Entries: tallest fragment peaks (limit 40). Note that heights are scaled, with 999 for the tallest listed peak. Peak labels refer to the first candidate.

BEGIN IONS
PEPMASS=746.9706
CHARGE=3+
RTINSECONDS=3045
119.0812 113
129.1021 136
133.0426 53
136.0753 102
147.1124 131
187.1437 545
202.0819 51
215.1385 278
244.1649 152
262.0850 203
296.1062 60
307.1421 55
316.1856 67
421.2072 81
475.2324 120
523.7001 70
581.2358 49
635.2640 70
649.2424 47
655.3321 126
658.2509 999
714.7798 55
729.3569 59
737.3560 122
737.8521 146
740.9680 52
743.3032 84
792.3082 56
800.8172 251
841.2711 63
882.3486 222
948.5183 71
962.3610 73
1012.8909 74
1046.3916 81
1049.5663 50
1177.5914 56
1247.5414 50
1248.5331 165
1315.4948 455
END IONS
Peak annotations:
147.1124,y1 +K
307.1421,y2 +C(cam)
475.2324,y4 +PA
635.2640,y5 +C(cam)
1046.3916,y9
523.7001,y9²⁺
1315.4948,y12 +PGD
658.2509,y12²⁺
743.3032,y14²⁺ +GI
800.8172,y15²⁺ +N(deam)
882.3486,y16²⁺ +Y
962.3610,y17²⁺ +C(cam)
1012.8909,y18²⁺ +T
215.1385,b2 +TL
316.1856,b3 +T
129.1021,y1-H2O
649.2424,y12-H2O²⁺
792.3082,y15-NH3²⁺
187.1437,a2
740.9680,parent-H2O³⁺
262.0850,internal-TC(cam)
133.0426,imm C(cam)
136.0753,imm Y
Top candidate: TLTC(cam)YN(deam)GIPGDGC(cam)GHC(cam)PAC(cam)K, firm
Modifications: carbamidomethylation on C4, deamidation on N6, carbamidomethylation on C13, carbamidomethylation on C16 and carbamidomethylation on C19
Precursor error: -2.8 ppm
Explained intensity: 74%
Cleavages seen: 11 of 19
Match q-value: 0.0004
Source protein: 7-cyano-7-deazaguanine synthase (queC, A0A6N2XHJ8)
Organism: Bacteroides intestinalis
Measured neutral mass: 2237.890 Da

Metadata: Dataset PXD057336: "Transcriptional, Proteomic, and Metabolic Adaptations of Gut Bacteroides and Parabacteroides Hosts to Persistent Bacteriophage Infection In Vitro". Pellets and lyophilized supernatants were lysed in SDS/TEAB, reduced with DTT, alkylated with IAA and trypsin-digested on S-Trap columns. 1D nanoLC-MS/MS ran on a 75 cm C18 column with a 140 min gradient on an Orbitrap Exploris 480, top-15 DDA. The proteins had been digested by trypsin. Note that the data were acquired on Orbitrap Exploris 480 with HCD fragmentation.